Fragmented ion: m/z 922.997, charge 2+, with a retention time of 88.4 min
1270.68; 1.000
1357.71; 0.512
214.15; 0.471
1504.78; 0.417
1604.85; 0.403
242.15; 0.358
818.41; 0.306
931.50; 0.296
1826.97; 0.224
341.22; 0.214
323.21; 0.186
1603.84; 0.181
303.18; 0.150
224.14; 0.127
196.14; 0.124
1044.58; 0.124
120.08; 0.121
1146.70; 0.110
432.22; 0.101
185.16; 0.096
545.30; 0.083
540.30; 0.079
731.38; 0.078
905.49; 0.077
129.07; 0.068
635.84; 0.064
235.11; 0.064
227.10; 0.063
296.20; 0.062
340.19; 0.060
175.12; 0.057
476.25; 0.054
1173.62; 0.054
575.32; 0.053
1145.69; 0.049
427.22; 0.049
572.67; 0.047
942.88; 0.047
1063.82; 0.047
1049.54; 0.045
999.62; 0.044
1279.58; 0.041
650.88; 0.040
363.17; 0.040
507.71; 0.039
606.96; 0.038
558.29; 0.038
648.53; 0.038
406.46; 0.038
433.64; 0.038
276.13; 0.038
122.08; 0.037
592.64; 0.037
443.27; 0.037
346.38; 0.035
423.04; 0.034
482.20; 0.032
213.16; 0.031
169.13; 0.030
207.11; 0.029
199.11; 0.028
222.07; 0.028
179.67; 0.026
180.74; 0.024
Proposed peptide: QIVFSPEILSWIEQR
Confidence: 0.99
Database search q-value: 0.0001
Neutral mass: 1843.979 Da
Residues whose order the peaks leave open: Q1-I2
Interpreted peaks:
120.08 imm. F
175.12 y_1
185.16 int. IV-28
199.11 int. PE-28
207.11 int. FS-28
213.16 int. IV
214.15 a_2
224.14 b_2-18
227.10 int. PE
235.11 int. FS
242.15 b_2
303.18 y_2
323.21 b_3-18
340.19 int. PEI
341.22 b_3
427.22 int. SPEI
432.22 y_3
540.30 int. PEILS
545.30 y_4
558.29 b_5-17
575.32 b_5
635.84 y_10^2+
731.38 y_5
818.41 y_6
931.50 y_7
1044.58 y_8
1173.62 y_9
1270.68 y_10
1357.71 y_11
1504.78 y_12
1603.84 y_13

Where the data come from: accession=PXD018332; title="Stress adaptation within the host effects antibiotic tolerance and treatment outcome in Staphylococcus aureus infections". Organism: Staphylococcus aureus. Protein cleavage by trypsin. Data acquired on Q Exactive.